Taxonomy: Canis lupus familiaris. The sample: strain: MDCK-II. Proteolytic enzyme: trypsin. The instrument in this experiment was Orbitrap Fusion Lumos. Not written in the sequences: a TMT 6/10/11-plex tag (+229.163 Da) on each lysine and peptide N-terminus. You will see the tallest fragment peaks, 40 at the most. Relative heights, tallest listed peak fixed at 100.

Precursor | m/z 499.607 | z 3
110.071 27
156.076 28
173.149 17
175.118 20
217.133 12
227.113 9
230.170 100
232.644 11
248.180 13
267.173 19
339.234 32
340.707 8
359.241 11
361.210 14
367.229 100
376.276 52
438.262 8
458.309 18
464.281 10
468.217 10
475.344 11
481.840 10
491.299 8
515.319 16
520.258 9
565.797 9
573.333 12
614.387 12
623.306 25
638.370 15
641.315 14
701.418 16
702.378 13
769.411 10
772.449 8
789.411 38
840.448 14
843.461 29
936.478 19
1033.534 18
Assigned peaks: 175.118 (y1); 359.241 (y3); 458.309 (y4); 573.333 (y5); 702.378 (y6); 789.411 (y7); 936.478 (y8); 1033.534 (y9); 565.797 (y10^2); 367.229 (b1); 464.281 (b2); 232.644 (b2^2); 520.258 (b7^2); 339.234 (a1); 110.071 (imm. H); 230.170 (intact tag)
Possible peptides:
#1 HPPFSEDVALR [high]
Theoretical neutral mass: 1495.7986 Da; Cleavages seen: 9 of 10; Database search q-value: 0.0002; Observed mass: 1495.799 Da; Residues the ladder does not order: A9-L10